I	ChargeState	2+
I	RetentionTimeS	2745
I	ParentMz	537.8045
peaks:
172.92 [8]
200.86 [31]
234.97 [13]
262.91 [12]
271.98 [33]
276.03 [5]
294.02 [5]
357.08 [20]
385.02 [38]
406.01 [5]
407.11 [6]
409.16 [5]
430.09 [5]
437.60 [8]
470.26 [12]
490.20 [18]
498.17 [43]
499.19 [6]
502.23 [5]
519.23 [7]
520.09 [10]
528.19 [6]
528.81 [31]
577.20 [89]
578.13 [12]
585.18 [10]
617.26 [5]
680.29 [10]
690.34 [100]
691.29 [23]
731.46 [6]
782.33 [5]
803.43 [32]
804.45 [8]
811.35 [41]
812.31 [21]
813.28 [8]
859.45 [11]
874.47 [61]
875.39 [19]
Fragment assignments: 172.92 a2, 200.86 b2, 271.98 b3, 357.08 a4, 385.02 b4, 437.60 y8++, 470.26 a5, 490.20 y4, 498.17 b5, 499.19 b5 isotope, 502.23 y9++, 528.81 precursor-H2O++, 577.20 y5, 578.13 y5 isotope, 585.18 b6, 690.34 y6, 691.29 y6 isotope, 803.43 y7, 804.45 y7 isotope, 874.47 y8, 875.39 y8 isotope
Top hit: AEALISETLK
Confidence: 99%
Modifications: none | Formula: C47H83N11O17 | Calculated monoisotopic mass: 1073.5968 Da | Matched intensity: 77% | Cleavages seen: 6 of 9 | Order not fixed by the main ion series: E7-K10

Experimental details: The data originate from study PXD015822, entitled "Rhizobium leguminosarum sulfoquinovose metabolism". In terms of species, the sample is from Rhizobium cf. leguminosarum. Sample conditions: material: whole cell lysate; treatment: sulfoquinovose. Proteolysis was carried out with trypsin. These are CID spectra acquired on LTQ Orbitrap Elite. Fragment tolerance: 0.5 m/z.